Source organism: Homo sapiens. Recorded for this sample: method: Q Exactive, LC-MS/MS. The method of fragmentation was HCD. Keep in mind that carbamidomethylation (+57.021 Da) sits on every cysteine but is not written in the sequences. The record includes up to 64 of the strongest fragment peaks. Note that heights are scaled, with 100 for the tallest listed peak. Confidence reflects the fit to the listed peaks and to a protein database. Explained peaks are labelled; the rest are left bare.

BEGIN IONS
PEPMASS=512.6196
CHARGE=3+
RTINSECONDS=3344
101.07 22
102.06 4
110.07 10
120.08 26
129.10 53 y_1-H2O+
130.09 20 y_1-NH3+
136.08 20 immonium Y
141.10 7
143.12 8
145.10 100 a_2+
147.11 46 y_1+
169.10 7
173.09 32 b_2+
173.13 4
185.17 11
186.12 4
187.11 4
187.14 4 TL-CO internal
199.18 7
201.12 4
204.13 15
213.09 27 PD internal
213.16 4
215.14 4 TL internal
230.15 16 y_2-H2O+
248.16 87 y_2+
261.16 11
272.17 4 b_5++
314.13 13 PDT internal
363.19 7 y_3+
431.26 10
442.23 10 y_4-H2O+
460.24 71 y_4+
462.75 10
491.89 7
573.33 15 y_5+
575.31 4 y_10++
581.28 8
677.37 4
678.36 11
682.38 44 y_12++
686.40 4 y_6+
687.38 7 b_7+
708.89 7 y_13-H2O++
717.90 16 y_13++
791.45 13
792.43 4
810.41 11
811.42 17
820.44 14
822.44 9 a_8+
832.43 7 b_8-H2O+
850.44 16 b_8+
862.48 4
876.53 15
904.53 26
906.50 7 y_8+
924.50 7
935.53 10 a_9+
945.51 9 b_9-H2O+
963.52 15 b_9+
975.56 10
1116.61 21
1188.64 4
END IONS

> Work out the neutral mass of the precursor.
1534.837 Da, obtained as 3 × (m/z − 1.00728).

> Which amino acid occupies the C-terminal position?
K, lysine.

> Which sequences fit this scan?
TATLRSGYLLPDTK (very high)

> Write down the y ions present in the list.
y1, y2, y3, y4, y5, y6, y8, y10, y12 and y13.